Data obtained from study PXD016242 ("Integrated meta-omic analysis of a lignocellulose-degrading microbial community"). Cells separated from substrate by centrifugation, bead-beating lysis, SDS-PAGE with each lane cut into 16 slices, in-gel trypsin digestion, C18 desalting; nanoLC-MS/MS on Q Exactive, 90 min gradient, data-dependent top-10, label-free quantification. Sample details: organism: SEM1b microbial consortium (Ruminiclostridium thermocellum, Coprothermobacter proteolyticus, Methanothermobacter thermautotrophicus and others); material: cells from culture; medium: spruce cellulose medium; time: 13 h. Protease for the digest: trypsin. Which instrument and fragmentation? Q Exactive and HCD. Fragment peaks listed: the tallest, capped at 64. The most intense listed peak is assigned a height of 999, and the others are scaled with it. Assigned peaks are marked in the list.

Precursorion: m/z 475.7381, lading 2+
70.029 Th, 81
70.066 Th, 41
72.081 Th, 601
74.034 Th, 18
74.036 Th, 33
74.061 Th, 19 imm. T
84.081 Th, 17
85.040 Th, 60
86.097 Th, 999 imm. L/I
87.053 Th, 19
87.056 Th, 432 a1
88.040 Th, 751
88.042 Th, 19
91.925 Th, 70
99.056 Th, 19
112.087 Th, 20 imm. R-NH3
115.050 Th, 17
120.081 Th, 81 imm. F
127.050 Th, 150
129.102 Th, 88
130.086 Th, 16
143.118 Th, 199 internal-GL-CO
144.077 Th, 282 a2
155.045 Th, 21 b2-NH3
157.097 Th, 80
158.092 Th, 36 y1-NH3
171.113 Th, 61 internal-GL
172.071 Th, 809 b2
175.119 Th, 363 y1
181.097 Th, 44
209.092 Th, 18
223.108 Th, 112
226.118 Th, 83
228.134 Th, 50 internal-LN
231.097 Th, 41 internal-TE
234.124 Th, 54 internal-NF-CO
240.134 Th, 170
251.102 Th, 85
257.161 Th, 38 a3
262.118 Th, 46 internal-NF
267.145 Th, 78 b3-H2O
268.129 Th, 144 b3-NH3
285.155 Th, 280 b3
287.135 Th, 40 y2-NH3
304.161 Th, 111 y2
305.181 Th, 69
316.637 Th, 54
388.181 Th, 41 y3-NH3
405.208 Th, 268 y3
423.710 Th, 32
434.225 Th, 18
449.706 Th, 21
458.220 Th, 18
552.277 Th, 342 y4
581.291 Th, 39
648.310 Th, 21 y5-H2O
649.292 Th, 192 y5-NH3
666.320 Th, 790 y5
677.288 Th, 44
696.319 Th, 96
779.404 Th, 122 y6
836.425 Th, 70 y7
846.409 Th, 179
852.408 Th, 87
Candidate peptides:
- NGLNFTER, 0.99
PTMs: none; Chemical formula: C40H63N13O14; Theoretical neutral mass: 949.4617 Da; Bond coverage: 7 of 7; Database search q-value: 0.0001; Protein match: PfkB domain protein (Cst_c08190, L7VMX6); Protein positions: 105-112; Observed mass: 949.462 Da
Probably mixed in: VGVDFEGTK [z=2] - b2 157.097, y3 305.181, y4 434.225, y5 581.291, y6 696.319, y8 852.408